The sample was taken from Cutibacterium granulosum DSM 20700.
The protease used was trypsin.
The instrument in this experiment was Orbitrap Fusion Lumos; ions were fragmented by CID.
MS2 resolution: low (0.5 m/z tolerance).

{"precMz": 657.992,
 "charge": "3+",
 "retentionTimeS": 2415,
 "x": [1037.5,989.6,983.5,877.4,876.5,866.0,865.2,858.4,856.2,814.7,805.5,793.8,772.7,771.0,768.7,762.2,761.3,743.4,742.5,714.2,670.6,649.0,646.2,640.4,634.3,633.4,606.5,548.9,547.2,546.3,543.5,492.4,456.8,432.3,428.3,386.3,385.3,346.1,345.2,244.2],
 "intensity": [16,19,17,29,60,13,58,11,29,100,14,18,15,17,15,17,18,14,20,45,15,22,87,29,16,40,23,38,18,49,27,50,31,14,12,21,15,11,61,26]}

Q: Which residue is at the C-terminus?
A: K, lysine.

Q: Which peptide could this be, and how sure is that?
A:
1. MHTAPGFVAALDQSGGSTPK (prob. 0.99)

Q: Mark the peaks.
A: 814.7 b17 2+ | 345.2 y3 | 876.5 y9 | 865.2 b18 2+ | 492.4 b10 2+ | 546.3 y6 | 714.2 b14 2+ | 633.4 y7 | 548.9 b11 2+ | 456.8 b9 2+ | 877.4 y9 13C | 856.2 b18-H2O 2+ | 244.2 y2 | 606.5 b12 2+ | 742.5 b7 or b15 2+ | 989.6 y10 | 761.3 y8 | 547.2 y6 13C | 771.0 b16 2+ | 983.5 b10 | 634.3 y7 13C | 670.6 b13 2+ | 432.3 y4 | 805.5 b17-H2O 2+ | 858.4 y9-H2O

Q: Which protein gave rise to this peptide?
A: fructose-bisphosphate aldolase (H641_04513, U1EZ60), residues 9 to 28 (not unique: other genes encoding it, 1).

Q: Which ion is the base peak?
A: The ion observed at m/z 814.7 is b17 2+. It represents the first 17 residues (MHTAPGFVAALDQSGGS), charge 2+.

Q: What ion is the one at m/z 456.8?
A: The m/z 456.8 peak is b9 2+, meaning the first 9 residues (MHTAPGFVA), charge 2+.

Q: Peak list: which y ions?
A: y2, y3, y4, y6, y7, y8, y9 and y10.